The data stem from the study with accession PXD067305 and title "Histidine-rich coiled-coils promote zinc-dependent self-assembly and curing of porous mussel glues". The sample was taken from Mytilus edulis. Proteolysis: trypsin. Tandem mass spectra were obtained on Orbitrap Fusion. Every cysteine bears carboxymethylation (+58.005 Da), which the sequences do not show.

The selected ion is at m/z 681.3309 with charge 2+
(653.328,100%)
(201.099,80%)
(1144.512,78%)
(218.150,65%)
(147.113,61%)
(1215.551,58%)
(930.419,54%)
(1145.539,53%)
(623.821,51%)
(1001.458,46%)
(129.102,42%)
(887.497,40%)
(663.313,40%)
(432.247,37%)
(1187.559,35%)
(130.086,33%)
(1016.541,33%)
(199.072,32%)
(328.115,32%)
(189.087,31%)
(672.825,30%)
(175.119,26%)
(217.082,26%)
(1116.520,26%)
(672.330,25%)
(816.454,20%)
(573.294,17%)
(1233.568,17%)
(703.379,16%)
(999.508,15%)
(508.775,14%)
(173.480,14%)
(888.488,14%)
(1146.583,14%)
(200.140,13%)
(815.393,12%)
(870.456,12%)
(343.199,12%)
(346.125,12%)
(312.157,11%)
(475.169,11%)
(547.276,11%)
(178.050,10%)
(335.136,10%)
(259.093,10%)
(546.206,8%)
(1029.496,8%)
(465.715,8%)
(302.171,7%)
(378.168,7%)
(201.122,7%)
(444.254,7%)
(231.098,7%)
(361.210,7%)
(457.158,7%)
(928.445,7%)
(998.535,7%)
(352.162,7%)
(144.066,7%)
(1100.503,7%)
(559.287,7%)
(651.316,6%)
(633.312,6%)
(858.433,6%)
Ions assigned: 129.102 -> y1-H2O, 130.086 -> y1-NH3, 147.113 -> y1, 189.087 -> a2, 199.072 -> b2-H2O, 200.140 -> y2-H2O, 201.122 -> y2-NH3, 217.082 -> b2, 218.150 -> y2, 231.098 -> int TE, 259.093 -> int EE, 328.115 -> b3-H2O, 343.199 -> y3-H2O, 346.125 -> b3, 361.210 -> y3, 432.247 -> y4, 444.254 -> y8²⁺, 457.158 -> b4-H2O, 465.715 -> b8²⁺, 475.169 -> b4, 508.775 -> y9²⁺, 546.206 -> b5, 547.276 -> y5, 573.294 -> y10²⁺, 623.821 -> y11²⁺, 672.330 -> precursor-H2O²⁺, 672.825 -> precursor-NH3²⁺, 703.379 -> y6, 815.393 -> b7, 816.454 -> y7, 887.497 -> y8, 930.419 -> b8, 998.535 -> y9-H2O, 999.508 -> y9-NH3, 1001.458 -> b9, 1016.541 -> y9, 1116.520 -> a10, 1144.512 -> b10, 1187.559 -> a11, 1215.551 -> b11
What it could be:
1) DTEEALRDAE(me)AK (prob. 90%)
Mods: methylation on E10; Molecular formula: C55H92N16O24; Calculated mass: 1360.6470 Da; Precursor mass error: +0.2 ppm; Explained intensity: 69%; Backbone bonds with an ion: 11 of 11; Organism: Mytilus edulis; Precursor neutral mass: 1360.647 Da